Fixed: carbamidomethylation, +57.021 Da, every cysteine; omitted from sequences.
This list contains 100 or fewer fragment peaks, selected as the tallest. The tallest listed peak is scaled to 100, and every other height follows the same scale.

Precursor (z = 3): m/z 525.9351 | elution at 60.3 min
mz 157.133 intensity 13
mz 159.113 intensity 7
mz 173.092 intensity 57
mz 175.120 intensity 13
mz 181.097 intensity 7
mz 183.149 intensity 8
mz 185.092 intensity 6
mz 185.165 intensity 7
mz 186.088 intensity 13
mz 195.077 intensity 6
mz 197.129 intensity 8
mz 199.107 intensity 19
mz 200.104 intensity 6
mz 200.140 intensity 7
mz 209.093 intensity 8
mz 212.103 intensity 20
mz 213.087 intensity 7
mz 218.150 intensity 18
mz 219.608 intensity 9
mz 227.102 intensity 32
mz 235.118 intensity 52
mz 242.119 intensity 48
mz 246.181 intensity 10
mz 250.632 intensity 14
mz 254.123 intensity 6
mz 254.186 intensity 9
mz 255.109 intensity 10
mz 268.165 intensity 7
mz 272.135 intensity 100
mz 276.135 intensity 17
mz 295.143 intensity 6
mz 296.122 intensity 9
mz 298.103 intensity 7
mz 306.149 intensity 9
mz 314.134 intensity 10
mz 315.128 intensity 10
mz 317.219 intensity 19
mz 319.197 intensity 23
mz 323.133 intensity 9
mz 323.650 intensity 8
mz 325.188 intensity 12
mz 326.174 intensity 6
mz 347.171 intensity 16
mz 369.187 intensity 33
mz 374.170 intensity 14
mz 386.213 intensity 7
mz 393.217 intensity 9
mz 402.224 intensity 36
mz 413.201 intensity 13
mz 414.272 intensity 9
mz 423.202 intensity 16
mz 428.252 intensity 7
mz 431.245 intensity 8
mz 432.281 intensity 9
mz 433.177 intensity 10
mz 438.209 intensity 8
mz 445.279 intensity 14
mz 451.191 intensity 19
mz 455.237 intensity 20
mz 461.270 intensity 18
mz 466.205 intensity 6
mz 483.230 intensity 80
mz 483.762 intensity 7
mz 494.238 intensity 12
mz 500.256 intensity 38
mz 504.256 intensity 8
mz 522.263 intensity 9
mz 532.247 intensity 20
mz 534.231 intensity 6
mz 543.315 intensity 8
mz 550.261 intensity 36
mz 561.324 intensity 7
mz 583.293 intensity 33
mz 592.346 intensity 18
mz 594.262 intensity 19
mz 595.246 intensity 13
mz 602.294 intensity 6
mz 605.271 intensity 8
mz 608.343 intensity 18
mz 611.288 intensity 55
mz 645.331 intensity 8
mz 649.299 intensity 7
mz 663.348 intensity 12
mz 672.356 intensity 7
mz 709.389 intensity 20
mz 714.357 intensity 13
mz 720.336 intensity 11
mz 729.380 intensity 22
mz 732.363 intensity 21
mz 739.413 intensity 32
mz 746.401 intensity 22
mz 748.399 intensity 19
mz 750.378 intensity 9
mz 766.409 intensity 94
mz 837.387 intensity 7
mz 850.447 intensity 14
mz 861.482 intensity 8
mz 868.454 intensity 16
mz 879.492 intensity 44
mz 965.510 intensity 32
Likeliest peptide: RDPNQPEFFQAVK (firm)
Chemical formula: C71H106N20O21 | Monoisotopic mass: 1574.7841 Da | Explained intensity: 38% | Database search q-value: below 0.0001 | From protein: Glutamate dehydrogenase (gdhA, Q1LD03) | Location: 31-43 | Protein's organism: Cupriavidus metallidurans | Order not fixed by the main ion series: R1-D2, V12-K13
Annotation: 159.113 y3²⁺, 242.119 b4²⁺, 246.181 y2, 254.123 b2-H2O, 255.109 b2-NH3, 272.135 b2, 306.149 b5²⁺, 317.219 y3, 347.171 internal FQA, 369.187 b3, 374.170 internal PEF, 423.202 internal FFQ, 428.252 y4-NH3, 445.279 y4, 455.237 a4, 466.205 b4-NH3, 483.230 b4, 494.238 internal FFQA, 583.293 a5, 592.346 y5, 594.262 b5-NH3, 611.288 b5, 649.299 internal PEFFQ, 720.336 internal PEFFQA, 739.413 y6, 837.387 b7, 850.447 y7-H2O, 868.454 y7, 965.510 y8

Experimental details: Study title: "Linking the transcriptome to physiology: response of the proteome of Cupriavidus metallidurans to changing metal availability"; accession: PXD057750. Material from Cupriavidus metallidurans CH34 was analysed. Sample conditions: medium: Tris-buffered mineral salt medium with sodium gluconate. Protease used: trypsin. The mass spectrometer used was Orbitrap Exploris 480, with HCD as the fragmentation method.